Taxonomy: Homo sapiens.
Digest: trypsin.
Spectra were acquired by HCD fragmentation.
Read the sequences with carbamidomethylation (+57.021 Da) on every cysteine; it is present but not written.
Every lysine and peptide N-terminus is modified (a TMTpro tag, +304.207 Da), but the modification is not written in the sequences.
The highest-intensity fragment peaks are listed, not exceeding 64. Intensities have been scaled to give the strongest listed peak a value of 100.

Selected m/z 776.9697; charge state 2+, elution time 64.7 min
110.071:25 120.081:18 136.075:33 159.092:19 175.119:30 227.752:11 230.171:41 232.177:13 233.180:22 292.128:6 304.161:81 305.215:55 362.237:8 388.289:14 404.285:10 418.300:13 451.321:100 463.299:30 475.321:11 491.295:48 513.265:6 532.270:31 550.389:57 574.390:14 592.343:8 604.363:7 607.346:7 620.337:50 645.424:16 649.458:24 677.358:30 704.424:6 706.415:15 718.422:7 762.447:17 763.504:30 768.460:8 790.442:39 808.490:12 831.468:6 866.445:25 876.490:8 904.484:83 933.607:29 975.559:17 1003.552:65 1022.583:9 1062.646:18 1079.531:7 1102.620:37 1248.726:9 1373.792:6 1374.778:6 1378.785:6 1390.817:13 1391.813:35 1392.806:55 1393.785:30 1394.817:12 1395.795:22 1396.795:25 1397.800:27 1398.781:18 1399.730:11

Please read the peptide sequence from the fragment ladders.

Precursor neutral mass is 1551.925 Da (m/z 776.9697, charge state 2+).

y ladder (C-terminus first), start = water + proton (19.018):
y1 451.321: +432.303 = K(+304.21)
y2 550.389: +99.068 = V
y3 649.458: +99.069 = V
y4 763.504: +114.046 = N
y6 933.607: +170.103 = perhaps A + V, or G + L/I (order unknown)
y7 1062.646: +129.039 = E
Step from the last y ion to MH+: 490.29 = W with the terminal +304.21

The b series is read from the N-terminus and starts from a proton (1.007):
b1 491.295: +490.288 = W with the terminal +304.21
b2 620.337: +129.042 = E
b3 677.358: +57.021 = G
b4 790.442: +113.084 = L/I
b5 904.484: +114.042 = N
b6 1003.552: +99.068 = V
b7 1102.620: +99.068 = V
The whole peptide (MH+ - H2O) lies 432.30 above the last b ion, matching K(+304.21)

Result: WEGLNVVK, 1551.927 Da (calculated). The steps do not tell L from I, so the letters chosen there are not shown by the ladders.

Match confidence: very strong
What each peak is: 159.092 -> imm. W, 305.215 -> intact tag, 451.321 -> y1, 463.299 -> a1, 491.295 -> b1, 550.389 -> y2, 592.343 -> a2, 620.337 -> b2, 649.458 -> y3, 677.358 -> b3, 762.447 -> a4, 763.504 -> y4, 768.460 -> precursor-NH3++, 790.442 -> b4, 876.490 -> a5, 904.484 -> b5, 933.607 -> y6, 975.559 -> a6, 1003.552 -> b6, 1062.646 -> y7, 1102.620 -> b7